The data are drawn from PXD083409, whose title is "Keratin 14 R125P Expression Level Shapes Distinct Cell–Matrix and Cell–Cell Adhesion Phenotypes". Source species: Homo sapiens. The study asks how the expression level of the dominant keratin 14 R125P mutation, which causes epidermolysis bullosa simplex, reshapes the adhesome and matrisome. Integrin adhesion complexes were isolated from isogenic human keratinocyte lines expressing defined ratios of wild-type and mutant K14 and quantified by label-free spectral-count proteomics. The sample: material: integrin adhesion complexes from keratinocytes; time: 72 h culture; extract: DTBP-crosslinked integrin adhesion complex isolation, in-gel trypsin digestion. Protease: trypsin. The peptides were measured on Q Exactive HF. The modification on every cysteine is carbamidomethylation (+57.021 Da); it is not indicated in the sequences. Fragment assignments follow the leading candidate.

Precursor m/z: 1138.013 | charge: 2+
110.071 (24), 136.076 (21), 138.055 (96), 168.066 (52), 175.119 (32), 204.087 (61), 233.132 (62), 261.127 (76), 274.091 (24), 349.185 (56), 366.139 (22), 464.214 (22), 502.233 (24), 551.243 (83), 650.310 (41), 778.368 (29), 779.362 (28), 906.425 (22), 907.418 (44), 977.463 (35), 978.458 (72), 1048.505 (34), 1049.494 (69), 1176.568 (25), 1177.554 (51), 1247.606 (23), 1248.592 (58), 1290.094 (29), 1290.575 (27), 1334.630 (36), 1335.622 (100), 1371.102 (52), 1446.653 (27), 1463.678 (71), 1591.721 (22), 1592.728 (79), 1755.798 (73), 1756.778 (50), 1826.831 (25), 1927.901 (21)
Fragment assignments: 175.119 [y1+ +R]; 349.185 [y3+ +SS]; 464.214 [y4+ +D]; 551.243 [y5+ +S]; 650.310 [y6+ +V]; 779.362 [y7+ +Q(deam)]; 907.418 [y8+ +Q]; 978.458 [y9+ +A]; 1049.494 [y10+ +A]; 1177.554 [y11+ +Q]; 1248.592 [y12+ +A]; 1335.622 [y13+ +S]; 1463.678 [y14+ +Q]; 1592.728 [y15+ +E]; 1755.798 [y16+ +Y]; 1826.831 [y17+ +A]; 1927.901 [y18+ +T]; 261.127 [b2+ +M(ox)L]; 1446.653 [y14-NH3+]; 502.233 [b5-H2O+]; 233.132 [a2+]; 136.076 [imm Y]
Suggested sequence: M(ox)LSTAYEQSAQAAQQ(deam)VSDSSR (toss-up, 60%); or M(ox)LSTAYEQSAQAAQ(deam)QVSDSSR (long shot, 35%)
Observed mass: 2274.011 Da